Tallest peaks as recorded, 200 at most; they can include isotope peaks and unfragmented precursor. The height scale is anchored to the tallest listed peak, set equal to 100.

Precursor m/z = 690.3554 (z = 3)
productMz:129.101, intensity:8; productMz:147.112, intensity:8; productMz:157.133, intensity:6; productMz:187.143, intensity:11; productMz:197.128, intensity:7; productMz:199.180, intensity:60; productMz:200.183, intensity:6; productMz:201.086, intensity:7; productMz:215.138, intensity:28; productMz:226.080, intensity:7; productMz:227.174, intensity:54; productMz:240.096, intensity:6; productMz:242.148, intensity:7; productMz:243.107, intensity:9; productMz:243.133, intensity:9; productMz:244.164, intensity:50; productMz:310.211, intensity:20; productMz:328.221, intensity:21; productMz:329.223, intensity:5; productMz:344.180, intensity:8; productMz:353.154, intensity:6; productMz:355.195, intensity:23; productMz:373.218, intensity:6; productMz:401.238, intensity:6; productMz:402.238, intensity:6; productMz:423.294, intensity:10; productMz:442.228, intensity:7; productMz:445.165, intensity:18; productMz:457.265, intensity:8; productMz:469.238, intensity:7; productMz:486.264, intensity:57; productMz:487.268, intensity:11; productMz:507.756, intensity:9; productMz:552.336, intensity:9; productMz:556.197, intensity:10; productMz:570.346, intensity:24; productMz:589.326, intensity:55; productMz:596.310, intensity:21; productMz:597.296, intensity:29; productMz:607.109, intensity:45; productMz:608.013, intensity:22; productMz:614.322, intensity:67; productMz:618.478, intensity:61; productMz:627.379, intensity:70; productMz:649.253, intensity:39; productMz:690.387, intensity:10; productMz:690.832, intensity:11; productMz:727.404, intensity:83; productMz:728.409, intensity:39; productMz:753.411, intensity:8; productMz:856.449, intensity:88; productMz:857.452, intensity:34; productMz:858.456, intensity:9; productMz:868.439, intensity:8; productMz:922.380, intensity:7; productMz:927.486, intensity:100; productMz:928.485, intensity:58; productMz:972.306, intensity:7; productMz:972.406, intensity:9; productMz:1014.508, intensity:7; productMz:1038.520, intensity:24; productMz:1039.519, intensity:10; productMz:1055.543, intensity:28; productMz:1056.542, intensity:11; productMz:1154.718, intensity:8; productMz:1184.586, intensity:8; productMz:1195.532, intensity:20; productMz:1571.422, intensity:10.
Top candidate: ILTLESNNEQAELQNQPK
Estimated probability: 0.99
Mods: none | Monoisotopic mass: 2068.0437 Da | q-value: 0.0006 | Taxon: Spironucleus salmonicida | Observed mass: 2068.044 Da
Fragment ions: y_1 at 147.112, y_2 at 244.164, y_4 at 486.264, y_5 at 614.322, y_6 at 727.404, y_7 at 856.449, y_8 at 927.486, y_9 at 1055.543, y_10 at 1184.586, b_2 at 227.174, b_3 at 328.221, b_5 at 570.346, b_9 at 1014.508, y_1-H2O at 129.101, y_3-NH3 at 355.195, y_4-NH3 at 469.238, y_5-NH3 at 597.296, y_9-NH3 at 1038.520, b_3-H2O at 310.211, b_4-H2O at 423.294, b_5-H2O at 552.336, b_7-H2O at 753.411, b_8-NH3 at 868.439, a_2 at 199.180, internal-LT-CO at 187.143, internal-LT-H2O at 197.128, internal-AE at 201.086, internal-LT at 215.138, internal-LQ at 242.148, internal-QN at 243.107, internal-LE at 243.133, internal-TLE at 344.180, internal-QAEL at 442.228, internal-ESNN at 445.165, internal-LTLE at 457.265, a_2 iso1 at 200.183, b_3 iso1 at 329.223, y_4 iso1 at 487.268, y_6 iso1 at 728.409, y_7 iso1 at 857.452, y_7 iso2 at 858.456, y_8 iso1 at 928.485, y_9-NH3 iso1 at 1039.519, y_9 iso1 at 1056.542

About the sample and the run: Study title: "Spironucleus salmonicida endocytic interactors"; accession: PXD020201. The material is from Spironucleus salmonicida. The study looks at the endocytic system of Giardia lamblia and related metamonads, including clathrin heavy chain (CHC) and light chain across lineages. For Spironucleus salmonicida, HA-tagged CHC interactors were identified by native (non-cross-linked) co-immunoprecipitation, with co-IPs from non-transgenic wild-type parasites as controls. Sample details: extract: native anti-HA co-immunoprecipitation eluate. Proteolysis was carried out with trypsin. Tandem mass spectra were obtained on Orbitrap Fusion Lumos.